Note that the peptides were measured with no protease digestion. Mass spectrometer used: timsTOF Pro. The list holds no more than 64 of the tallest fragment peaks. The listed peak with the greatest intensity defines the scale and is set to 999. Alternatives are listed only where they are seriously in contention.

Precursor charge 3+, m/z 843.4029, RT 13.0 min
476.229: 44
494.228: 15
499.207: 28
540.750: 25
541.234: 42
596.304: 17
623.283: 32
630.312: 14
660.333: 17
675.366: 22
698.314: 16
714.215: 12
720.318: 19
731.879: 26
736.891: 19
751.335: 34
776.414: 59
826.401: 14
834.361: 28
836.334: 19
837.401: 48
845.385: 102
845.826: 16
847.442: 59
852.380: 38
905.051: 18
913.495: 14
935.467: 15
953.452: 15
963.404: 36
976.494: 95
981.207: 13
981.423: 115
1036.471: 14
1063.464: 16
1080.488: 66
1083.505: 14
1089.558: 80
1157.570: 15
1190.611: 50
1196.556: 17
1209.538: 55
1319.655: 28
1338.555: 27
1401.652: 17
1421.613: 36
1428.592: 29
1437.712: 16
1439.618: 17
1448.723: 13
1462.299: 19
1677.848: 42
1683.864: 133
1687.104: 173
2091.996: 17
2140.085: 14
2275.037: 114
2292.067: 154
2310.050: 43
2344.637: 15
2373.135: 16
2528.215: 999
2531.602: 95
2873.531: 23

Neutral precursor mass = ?
Computed: 2527.187 Da. Method: (m/z − 1.00728) × 3.

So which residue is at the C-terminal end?
The residue is lysine (K).

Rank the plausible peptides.
HVQEEQTEVEETIEATKAEEAK (0.99)

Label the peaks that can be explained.
m/z 476.229: y4
m/z 494.228: b4
m/z 540.750: b9²⁺
m/z 623.283: b5
m/z 660.333: y12²⁺
m/z 675.366: y6
m/z 720.318: b12²⁺
m/z 751.335: b6
m/z 776.414: y7
m/z 834.361: b7-H2O
m/z 837.401: prec-H2O³⁺
m/z 847.442: y8
m/z 852.380: b7
m/z 953.452: y17²⁺
m/z 963.404: b8-H2O
m/z 976.494: y9
m/z 981.423: b8
m/z 1063.464: b9-NH3
m/z 1080.488: b9
m/z 1089.558: y10
m/z 1190.611: y11
m/z 1209.538: b10
m/z 1319.655: y12
m/z 1338.555: b11
m/z 1421.613: b12-H2O
m/z 1439.618: b12
m/z 1448.723: y13
m/z 2275.037: y20-NH3
m/z 2292.067: y20
m/z 2373.135: y21-H2O

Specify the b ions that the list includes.
b4, b5, b6, b7, b8, b9, b10, b11 and b12.

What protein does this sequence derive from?
Neurofilament light polypeptide (Nefl, P08551), residues 447 to 468.

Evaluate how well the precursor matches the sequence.
theoretical_mz=843.4048; error=-2.3 ppm.